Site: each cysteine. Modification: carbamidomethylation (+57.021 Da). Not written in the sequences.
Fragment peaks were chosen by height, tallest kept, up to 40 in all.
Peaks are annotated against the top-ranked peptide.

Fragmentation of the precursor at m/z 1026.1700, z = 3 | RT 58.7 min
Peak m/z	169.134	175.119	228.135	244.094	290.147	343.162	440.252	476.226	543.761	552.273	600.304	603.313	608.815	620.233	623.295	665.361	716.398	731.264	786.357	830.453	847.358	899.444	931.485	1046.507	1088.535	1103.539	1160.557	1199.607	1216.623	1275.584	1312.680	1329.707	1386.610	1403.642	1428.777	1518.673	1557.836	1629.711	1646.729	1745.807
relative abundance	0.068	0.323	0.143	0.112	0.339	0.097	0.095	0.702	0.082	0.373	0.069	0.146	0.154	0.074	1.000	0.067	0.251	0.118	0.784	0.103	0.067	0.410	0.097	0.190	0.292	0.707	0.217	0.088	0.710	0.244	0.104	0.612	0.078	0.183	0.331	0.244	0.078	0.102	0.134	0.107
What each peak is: y1 at 175.12, y2 at 290.15, y3 at 476.23, y4 at 623.30, y5 at 786.36, y6 at 899.44, y7 at 1046.51, y8 at 1160.56, y9 at 1275.58, y10 at 1403.64, y11 at 1518.67, y12 at 1646.73, y13 at 1745.81, b2 at 228.14, b3 at 343.16, y10-NH3 at 1386.61, y12-NH3 at 1629.71, int QD at 244.09
Best candidate: (+42.01)-KGDVYLNTGDLIVQDQDNFLYFWDR
Estimated confidence: 0.90
PTMs: acetylation on the N-terminus
Elemental formula: C141H202N34O44
Share of listed intensity explained: 54%
From protein: Long-chain fatty acid transport protein 6 (SLC27A6, Q9Y2P4)
Protein positions: 455-479
Observed mass: 3075.488 Da
Order not shown by the fragments: K1-G2, V4-I12

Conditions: The material is from Homo sapiens. Cleavage enzyme: trypsin. These are HCD spectra.